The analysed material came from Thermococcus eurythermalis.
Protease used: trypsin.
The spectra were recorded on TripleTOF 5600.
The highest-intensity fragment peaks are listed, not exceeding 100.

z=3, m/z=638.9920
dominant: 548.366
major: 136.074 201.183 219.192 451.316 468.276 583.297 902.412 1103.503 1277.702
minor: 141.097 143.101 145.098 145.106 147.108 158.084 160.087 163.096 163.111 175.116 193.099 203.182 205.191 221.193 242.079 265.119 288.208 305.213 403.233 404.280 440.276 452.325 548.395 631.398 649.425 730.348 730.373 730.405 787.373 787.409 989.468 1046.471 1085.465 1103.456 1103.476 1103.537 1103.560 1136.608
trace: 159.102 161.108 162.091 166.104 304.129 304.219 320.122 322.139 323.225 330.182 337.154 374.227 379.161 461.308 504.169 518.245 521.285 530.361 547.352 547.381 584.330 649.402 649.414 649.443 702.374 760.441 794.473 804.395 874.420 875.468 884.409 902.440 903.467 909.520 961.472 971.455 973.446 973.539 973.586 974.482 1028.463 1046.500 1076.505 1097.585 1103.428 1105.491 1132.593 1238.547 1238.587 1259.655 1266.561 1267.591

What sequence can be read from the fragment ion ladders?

For the precursor at m/z 638.9920 in charge state 3+, the neutral mass is 1913.954 Da.

y series (read from the C-terminus; start 19.018, water plus a proton):
y1 451.316: +432.298 = K(+304.21)
y2 548.366: +97.050 = P
y3 649.414: +101.048 = T
The whole peptide (MH+) lies 1265.55 above the last y ion, matching a gap, left open

In the b series, reading runs from the N-terminus and begins at a proton (1.007):
b1 468.276: +467.269 = Y with the terminal +304.21
b2 583.297: +115.021 = D
b3 730.373: +147.076 = F
b5 902.412: +172.039 = possibly D + G
b7 1046.471: +144.059 = possibly G + S
b8 1103.503: +57.032 = G
b9 1266.561: +163.058 = Y
Between the last b ion and the whole peptide (MH+ - H2O): 630.39 = a gap, left open

Putting the steps together: (itraq8)-YDF{172.039}{144.059}GYTPK(itraq8). This is not a full sequence.

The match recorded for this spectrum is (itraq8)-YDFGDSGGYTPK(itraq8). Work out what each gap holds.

172.039: GD, 172.048 by calculation
144.059: SG, 144.053 by calculation
Calculated mass 1913.962 Da; observed 1913.954 Da.

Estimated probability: 0.99
Fragment ions: 548.37 is y2 | 136.07 is immonium Y | 451.32 is y1 | 583.30 is b2 | 468.28 is b1 | 1103.50 is b8 | 902.41 is b5 | 305.21 is cleaved tag | 730.37 is b3 | 1046.47 is b7 | 265.12 is int(YT) | 1085.47 is b8-H2O | 440.28 is a1 | 989.47 is b6 | 631.40 is y3-H2O | 1028.46 is b7-H2O | 322.14 is int(GYT) | 874.42 is a5 | 320.12 is int(DFG) | 379.16 is int(GGYT) | 530.36 is y2-H2O | 702.37 is a3 | 884.41 is b5-H2O | 1266.56 is b9 | 794.47 is y4-H2O | 304.13 is int(GYT-H2O) | 649.41 is y3 | 971.46 is b6-H2O